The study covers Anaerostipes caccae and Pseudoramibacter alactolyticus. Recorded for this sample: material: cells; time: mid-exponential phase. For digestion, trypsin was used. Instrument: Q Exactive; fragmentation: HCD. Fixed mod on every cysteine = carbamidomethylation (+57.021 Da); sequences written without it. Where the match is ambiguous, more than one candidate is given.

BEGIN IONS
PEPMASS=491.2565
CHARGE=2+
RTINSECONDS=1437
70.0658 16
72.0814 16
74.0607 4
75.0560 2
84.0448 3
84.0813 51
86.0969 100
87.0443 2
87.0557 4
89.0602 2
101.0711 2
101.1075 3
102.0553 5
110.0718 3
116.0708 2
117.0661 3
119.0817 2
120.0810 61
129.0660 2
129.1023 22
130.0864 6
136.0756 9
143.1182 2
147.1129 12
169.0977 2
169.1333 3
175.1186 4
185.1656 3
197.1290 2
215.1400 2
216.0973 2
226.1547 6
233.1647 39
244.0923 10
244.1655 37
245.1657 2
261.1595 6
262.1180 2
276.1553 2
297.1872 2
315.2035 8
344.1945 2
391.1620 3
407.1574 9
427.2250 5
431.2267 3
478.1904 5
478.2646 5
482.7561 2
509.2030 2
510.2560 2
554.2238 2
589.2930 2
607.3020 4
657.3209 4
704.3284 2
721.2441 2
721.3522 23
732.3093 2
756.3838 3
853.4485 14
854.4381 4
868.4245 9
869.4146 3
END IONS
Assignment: LFNEYAPK
P(correct): 0.99
Other contenders: none in contention
Mods: none | Theoretical neutral mass: 980.4967 Da | Precursor error: +1.7 ppm | Backbone bonds with an ion: 7 of 7 | Protein's organism: Anaerostipes caccae | Measured neutral mass: 980.498 Da
Peak identities: imm P at 70.0658, imm E-H2O at 84.0448, imm K-NH3 at 84.0813, imm L/I at 86.0969, imm N at 87.0557, imm K at 101.1075, imm E at 102.0553, imm F at 120.0810, y1-H2O at 129.1023, y1-NH3 at 130.0864, imm Y at 136.0756, y1 at 147.1129, int AP at 169.0977, int NE-CO at 216.0973, y2-H2O at 226.1547, a2 at 233.1647, int NE at 244.0923, y2 at 244.1655, b2 at 261.1595, int FN at 262.1180, y3 at 315.2035, int FNE at 391.1620, int NEY at 407.1574, int NEYA at 478.1904, y4 at 478.2646, int FNEY at 554.2238, y5-H2O at 589.2930, y5 at 607.3020, y6-NH3 at 704.3284, y6 at 721.3522, y7 at 868.4245